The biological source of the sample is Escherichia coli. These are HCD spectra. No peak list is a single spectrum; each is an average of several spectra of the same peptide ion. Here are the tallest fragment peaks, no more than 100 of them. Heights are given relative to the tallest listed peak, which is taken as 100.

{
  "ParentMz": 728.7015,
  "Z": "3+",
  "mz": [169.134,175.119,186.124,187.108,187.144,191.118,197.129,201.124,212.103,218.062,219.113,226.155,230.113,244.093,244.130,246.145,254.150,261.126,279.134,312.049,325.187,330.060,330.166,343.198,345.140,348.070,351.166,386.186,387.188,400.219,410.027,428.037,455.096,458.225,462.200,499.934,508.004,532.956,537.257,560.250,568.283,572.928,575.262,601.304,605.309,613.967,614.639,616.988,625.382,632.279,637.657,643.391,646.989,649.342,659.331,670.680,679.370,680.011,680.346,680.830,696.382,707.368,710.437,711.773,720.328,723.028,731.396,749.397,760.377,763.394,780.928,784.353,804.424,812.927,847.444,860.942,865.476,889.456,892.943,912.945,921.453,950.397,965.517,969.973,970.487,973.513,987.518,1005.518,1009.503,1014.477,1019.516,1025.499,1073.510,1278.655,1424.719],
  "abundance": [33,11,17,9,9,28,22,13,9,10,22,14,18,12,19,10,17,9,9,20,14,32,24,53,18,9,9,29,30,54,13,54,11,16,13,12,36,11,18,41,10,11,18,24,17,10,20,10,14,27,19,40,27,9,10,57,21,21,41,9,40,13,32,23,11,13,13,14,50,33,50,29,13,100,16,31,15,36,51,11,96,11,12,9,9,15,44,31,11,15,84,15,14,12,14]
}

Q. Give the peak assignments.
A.
246.145,y2
254.150,int GPV
325.187,y3-H2O
343.198,y3
400.219,y4
537.257,b10^2+
560.250,y5
568.283,b6-CH4SO
575.262,b5
601.304,b11^2+
632.279,b6
696.382,b7-CH4SO
707.368,prec-CH4SO^3+
723.028,prec-NH3^3+
760.377,b7
763.394,b14^2+
812.927,b15^2+
892.943,b16^2+
912.945,b17-NH3^2+
921.453,b17^2+
969.973,b18^2+
970.487,b18^2+ M+1
1009.503,b10-CH4SO
1019.516,b19^2+
1073.510,b10
1424.719,y13

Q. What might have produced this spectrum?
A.
1. RM(ox)EAAGKPTDKPNLVC(cam)GPVQ (almost certain, 99%)

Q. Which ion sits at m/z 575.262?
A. The ion observed at m/z 575.262 is b5. It represents the first 5 residues (RMEAA), charge 1+.